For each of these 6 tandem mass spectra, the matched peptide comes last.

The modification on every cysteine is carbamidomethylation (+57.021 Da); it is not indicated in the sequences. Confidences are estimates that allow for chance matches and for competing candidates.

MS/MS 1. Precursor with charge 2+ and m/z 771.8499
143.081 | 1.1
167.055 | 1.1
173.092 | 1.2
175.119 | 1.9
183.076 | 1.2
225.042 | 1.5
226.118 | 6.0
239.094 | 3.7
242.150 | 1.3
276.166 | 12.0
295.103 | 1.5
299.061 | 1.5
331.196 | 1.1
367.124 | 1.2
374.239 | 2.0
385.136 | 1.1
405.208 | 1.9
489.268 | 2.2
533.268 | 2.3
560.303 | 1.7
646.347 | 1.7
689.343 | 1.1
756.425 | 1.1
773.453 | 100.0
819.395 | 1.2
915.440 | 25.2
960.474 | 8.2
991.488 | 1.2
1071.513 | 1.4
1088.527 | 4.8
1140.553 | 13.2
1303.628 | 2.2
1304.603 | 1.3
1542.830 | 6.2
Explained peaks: 173.092 -> a2, 183.076 -> b2-H2O, 374.239 -> y4, 385.136 -> b4-H2O, 489.268 -> y5, 560.303 -> y6, 689.343 -> y7, 915.440 -> y9, 1140.553 -> y11
Suggested sequence: EASDPQPEEADGGLK
Match probability: 90%

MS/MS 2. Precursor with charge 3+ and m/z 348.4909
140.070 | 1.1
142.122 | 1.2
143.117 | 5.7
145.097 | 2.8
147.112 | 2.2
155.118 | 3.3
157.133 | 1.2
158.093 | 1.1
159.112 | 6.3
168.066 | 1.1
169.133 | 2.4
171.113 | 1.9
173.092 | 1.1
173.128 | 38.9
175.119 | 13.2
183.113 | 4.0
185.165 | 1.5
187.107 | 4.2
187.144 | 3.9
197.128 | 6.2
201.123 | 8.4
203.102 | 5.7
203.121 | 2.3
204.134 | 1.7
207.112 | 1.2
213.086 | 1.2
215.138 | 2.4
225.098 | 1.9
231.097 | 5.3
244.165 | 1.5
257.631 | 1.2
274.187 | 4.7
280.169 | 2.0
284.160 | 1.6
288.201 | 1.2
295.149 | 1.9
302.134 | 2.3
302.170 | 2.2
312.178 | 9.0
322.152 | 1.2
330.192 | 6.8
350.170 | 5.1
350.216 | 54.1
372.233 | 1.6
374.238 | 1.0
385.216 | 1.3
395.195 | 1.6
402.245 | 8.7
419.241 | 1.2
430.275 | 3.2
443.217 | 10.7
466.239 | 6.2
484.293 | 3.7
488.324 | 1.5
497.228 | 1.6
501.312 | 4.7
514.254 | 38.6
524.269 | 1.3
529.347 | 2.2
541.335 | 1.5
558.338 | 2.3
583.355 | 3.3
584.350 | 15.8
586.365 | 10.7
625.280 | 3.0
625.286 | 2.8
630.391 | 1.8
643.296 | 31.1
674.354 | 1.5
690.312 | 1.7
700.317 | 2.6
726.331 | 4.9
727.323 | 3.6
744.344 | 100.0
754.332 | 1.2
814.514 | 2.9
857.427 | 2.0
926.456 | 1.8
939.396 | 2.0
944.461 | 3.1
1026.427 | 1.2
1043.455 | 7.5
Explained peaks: 158.093 -> y1-NH3, 175.119 -> y1, 203.102 -> internal-TE-CO, 213.086 -> b2, 231.097 -> internal-TE, 257.631 -> y4^2, 302.134 -> internal-TEA, 322.152 -> y5^2, 443.217 -> y3, 497.228 -> y4-NH3, 514.254 -> y4, 625.286 -> y5-H2O, 643.296 -> y5, 726.331 -> y6-H2O, 727.323 -> y6-NH3, 744.344 -> y6, 1043.455 -> precursor
Suggested sequence: DPSTEAHMR
Match probability: 90%
Competing matches: DPSTEAMHR, 10%
These differ by one swap of neighbours.

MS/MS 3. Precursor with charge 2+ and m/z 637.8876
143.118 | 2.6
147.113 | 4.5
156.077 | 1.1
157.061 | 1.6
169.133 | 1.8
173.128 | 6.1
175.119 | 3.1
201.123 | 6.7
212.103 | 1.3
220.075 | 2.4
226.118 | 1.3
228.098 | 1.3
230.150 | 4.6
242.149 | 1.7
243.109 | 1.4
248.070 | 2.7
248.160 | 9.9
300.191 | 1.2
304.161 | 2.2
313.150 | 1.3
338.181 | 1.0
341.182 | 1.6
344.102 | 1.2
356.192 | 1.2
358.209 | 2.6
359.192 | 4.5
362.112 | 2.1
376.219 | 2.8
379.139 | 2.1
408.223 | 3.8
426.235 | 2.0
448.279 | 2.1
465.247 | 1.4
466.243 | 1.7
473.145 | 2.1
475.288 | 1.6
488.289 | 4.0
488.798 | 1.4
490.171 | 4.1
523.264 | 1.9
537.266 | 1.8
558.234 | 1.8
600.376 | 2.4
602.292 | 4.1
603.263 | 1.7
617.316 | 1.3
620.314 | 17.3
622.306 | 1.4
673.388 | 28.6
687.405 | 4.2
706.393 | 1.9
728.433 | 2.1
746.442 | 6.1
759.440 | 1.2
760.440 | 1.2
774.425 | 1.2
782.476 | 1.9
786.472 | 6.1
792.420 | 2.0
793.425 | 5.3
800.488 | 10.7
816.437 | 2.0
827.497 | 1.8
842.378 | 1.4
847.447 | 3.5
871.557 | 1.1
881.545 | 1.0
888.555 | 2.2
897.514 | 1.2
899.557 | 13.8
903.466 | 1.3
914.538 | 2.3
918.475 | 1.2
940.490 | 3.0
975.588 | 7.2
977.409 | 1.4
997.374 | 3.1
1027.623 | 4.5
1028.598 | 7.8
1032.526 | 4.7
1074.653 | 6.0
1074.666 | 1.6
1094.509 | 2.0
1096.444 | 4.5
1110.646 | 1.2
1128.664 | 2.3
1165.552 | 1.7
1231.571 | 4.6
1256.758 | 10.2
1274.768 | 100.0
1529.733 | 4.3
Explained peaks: 147.113 -> y1, 230.150 -> y2-H2O, 248.160 -> y2, 358.209 -> y3-H2O, 359.192 -> y3-NH3, 376.219 -> y3, 871.557 -> a9, 881.545 -> b9-H2O, 888.555 -> y8, 899.557 -> b9, 1027.623 -> b10, 1110.646 -> b11-H2O, 1128.664 -> b11, 1274.768 -> precursor
Suggested sequence: LTATLKIASQTK
Match probability: 90%

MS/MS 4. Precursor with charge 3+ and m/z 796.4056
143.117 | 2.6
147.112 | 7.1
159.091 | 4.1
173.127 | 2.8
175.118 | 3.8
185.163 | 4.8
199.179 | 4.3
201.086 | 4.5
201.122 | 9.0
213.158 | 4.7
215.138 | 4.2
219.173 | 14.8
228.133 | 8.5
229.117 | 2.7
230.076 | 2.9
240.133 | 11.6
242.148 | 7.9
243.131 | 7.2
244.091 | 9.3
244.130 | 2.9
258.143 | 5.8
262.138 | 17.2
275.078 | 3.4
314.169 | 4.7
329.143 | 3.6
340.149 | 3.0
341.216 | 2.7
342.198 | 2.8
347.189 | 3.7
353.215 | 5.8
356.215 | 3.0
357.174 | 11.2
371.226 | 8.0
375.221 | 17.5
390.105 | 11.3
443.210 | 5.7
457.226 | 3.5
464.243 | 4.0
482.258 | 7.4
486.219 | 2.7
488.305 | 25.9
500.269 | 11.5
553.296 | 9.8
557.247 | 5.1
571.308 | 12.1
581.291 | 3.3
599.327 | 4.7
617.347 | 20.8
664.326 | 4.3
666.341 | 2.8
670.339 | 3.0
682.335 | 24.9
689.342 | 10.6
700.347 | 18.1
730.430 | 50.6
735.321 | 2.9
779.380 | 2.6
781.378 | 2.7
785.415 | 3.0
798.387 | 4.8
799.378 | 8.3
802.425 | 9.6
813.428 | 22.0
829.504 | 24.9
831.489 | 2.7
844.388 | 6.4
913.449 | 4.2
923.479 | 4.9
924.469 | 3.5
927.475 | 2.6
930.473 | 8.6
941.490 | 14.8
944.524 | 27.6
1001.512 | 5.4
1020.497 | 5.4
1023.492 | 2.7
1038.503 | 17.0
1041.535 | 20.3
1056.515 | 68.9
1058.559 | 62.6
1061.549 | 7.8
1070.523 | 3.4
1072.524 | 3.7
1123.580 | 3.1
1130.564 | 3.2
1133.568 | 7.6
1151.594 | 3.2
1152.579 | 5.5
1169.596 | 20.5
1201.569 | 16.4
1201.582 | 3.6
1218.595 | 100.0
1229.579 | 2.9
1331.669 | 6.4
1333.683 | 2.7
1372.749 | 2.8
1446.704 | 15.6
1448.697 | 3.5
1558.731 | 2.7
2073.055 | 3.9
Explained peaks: 147.112 -> y1, 185.163 -> internal-VL-CO, 201.086 -> internal-EA, 201.122 -> internal-DI-CO, 213.158 -> internal-VL, 215.138 -> internal-IE-CO, 229.117 -> internal-DI, 230.076 -> internal-ND, 240.133 -> b2-H2O, 242.148 -> internal-LQ, 243.131 -> internal-IE, 244.091 -> internal-QD, 244.130 -> y2-H2O, 258.143 -> b2, 262.138 -> y2, 275.078 -> internal-CN, 314.169 -> internal-IEA, 329.143 -> internal-NDV, 342.198 -> internal-VLE, 353.215 -> b3-H2O, 356.215 -> internal-LEL, 357.174 -> internal-LQD, 371.226 -> b3, 375.221 -> y3, 390.105 -> internal-CND, 443.210 -> internal-IEAE, 457.226 -> internal-DVLE, 482.258 -> b4-H2O, 486.219 -> internal-ELQD, 488.305 -> y4, 500.269 -> b4, 553.296 -> b5-H2O, 571.308 -> b5, 617.347 -> y5, 666.341 -> y11^2, 682.335 -> b6-H2O, 700.347 -> b6, 730.430 -> y6, 813.428 -> b7, 829.504 -> y7, 923.479 -> b8-H2O, 924.469 -> b8-NH3, 941.490 -> b8, 944.524 -> y8, 1038.503 -> b9-H2O, 1041.535 -> y9-NH3, 1056.515 -> b9, 1058.559 -> y9, 1151.594 -> b10-H2O, 1152.579 -> b10-NH3, 1169.596 -> b10, 1201.569 -> y10-NH3, 1218.595 -> y10, 1331.669 -> y11, 1446.704 -> y12
Suggested sequence: EKIEAELQDICNDVLELLDK
Match probability: 99%

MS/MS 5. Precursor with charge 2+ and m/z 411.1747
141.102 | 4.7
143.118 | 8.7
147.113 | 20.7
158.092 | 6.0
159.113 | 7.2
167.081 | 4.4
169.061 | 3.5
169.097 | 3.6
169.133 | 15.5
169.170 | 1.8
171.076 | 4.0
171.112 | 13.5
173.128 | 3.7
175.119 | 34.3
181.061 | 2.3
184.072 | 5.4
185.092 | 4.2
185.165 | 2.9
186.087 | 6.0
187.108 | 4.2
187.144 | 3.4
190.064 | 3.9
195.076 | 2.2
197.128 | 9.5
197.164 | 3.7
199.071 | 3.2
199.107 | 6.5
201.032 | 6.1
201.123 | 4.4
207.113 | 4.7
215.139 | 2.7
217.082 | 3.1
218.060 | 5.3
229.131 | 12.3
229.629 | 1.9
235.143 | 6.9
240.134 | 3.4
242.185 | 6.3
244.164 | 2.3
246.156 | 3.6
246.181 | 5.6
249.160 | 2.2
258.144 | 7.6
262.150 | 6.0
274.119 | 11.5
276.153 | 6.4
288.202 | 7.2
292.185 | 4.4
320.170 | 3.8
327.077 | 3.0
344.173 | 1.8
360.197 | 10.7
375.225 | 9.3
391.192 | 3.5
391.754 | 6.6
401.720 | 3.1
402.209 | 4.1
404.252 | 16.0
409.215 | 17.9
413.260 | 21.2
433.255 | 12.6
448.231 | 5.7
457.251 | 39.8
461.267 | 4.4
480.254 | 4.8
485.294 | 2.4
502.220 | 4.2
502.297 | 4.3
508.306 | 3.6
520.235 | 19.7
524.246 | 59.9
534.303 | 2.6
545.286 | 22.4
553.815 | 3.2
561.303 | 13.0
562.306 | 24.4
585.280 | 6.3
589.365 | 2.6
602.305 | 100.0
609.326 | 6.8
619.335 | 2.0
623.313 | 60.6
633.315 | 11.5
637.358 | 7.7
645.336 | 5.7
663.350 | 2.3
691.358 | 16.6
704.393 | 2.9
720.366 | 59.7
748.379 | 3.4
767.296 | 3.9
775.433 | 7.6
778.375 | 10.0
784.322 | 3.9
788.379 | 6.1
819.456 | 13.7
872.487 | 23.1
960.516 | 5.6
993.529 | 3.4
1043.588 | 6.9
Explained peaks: 158.092 -> y1-NH3, 169.061 -> b2, 175.119 -> y1, 262.150 -> y2, 409.215 -> y3, 524.246 -> y4
Suggested sequence: [Gln->pyro-Glu]-QGEDFSR
Match probability: 90%

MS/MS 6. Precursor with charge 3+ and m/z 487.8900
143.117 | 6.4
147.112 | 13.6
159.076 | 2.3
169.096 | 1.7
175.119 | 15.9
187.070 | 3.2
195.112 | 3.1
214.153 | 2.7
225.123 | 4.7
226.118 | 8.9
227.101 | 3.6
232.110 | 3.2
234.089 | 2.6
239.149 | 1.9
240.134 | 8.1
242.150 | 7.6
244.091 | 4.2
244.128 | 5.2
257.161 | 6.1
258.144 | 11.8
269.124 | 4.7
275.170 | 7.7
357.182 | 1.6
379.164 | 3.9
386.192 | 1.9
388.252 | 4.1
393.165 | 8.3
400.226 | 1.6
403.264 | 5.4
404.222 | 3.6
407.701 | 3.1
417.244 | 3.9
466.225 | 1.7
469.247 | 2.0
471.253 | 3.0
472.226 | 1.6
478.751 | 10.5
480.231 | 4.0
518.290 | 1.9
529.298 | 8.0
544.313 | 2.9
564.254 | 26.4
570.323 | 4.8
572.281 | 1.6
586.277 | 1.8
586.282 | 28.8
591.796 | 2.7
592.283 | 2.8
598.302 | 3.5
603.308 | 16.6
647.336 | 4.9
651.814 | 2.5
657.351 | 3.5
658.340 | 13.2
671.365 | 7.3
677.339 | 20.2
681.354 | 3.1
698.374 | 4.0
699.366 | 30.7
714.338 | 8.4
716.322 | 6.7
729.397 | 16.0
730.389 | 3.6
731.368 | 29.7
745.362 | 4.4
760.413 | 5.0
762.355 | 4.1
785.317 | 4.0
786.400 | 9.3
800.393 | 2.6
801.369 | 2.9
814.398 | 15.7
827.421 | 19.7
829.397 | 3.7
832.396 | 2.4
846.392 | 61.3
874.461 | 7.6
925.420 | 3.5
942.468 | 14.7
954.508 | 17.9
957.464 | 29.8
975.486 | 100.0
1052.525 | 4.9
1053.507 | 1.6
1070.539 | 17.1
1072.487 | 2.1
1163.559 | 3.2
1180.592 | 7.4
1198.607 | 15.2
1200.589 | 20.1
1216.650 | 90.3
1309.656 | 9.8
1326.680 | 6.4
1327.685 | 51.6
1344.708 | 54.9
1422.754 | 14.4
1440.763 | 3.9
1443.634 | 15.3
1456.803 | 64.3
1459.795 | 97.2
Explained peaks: 175.119 -> y1, 234.089 -> a2, 393.165 -> b6^2, 404.222 -> y3, 407.701 -> y6^2, 472.226 -> y7^2, 564.254 -> y4, 591.796 -> y9-H2O^2, 592.283 -> y9-NH3^2, 677.339 -> y5, 785.317 -> b6, 814.398 -> y6, 925.420 -> y7-H2O, 1072.487 -> y8, 1200.589 -> y9
Suggested sequence: CTKEEHLCTQR
Match probability: 90%

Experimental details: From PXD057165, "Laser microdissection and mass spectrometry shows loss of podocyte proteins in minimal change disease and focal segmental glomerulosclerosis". Sample: Homo sapiens. Conditions of this sample: material: kidney glomeruli (laser-microdissected, FFPE biopsy); clinical group: membranous nephropathy. Proteins were cut into peptides with trypsin. The mass spectrometer used for acquisition was Q Exactive.